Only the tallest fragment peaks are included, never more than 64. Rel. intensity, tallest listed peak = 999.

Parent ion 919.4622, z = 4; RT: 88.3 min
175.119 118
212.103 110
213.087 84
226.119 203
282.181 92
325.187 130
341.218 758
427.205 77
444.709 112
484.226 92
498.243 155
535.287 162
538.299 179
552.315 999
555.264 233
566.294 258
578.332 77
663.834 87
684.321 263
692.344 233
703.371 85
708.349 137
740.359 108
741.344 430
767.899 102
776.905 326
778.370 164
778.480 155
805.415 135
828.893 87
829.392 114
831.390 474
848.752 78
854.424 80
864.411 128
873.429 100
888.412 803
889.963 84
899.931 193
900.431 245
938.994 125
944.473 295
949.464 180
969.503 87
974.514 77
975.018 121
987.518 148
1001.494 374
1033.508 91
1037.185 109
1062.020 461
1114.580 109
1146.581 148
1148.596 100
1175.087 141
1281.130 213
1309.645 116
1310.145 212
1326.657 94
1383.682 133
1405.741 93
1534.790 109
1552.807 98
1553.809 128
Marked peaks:
* 175.119 = y1
* 213.087 = int(PD)
* 226.119 = int(PQ)
* 282.181 = b3-H2O
* 325.187 = int(PQV)
* 444.709 = y6 2+
* 484.226 = y3
* 538.299 = a5
* 555.264 = y4
* 566.294 = b5
* 663.834 = y10 2+
* 692.344 = y11 2+
* 703.371 = b12 2+
* 708.349 = y19 3+
* 741.344 = y5
* 767.899 = b13-H2O 2+
* 776.905 = b13 2+
* 778.370 = b7
* 828.893 = y14 2+
* 829.392 = y14 2+ isotope
* 854.424 = b24 3+
* 864.411 = y15 2+
* 888.412 = y6
* 899.931 = y16 2+
* 900.431 = y16 2+ isotope
* 938.994 = b16 2+
* 949.464 = y17 2+
* 974.514 = b17 2+
* 975.018 = b17 2+ isotope
* 1001.494 = y7
* 1037.185 = y27 3+
* 1062.020 = y19 2+
* 1114.580 = y8
* 1146.581 = b21 2+
* 1148.596 = b10
* 1175.087 = b22 2+
* 1281.130 = b24 2+
* 1309.645 = y10-NH3
* 1326.657 = y10
* 1383.682 = y11
* 1405.741 = b12
* 1534.790 = b13-H2O
* 1552.807 = b13
* 1553.809 = b13 isotope
Suggested sequence: VTVEHPDKLEEKFPQVAATGDGPDIIFWAH(+57.02)DR
Chance of being right: 40%
Also possible: VTVEHPDKLEEKFPQVAATGDGPDIIFWAHD(+57.02)R (35%)
These differ only in where the modification sits.
Measured neutral mass: 3673.820 Da

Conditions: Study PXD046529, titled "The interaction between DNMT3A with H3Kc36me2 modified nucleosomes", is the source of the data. The specimen is from Homo sapiens. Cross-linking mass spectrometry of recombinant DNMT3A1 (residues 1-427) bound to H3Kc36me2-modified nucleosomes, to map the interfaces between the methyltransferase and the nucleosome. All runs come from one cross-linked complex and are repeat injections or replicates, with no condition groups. Cleaved with trypsin. These spectra were measured on Orbitrap Fusion Lumos.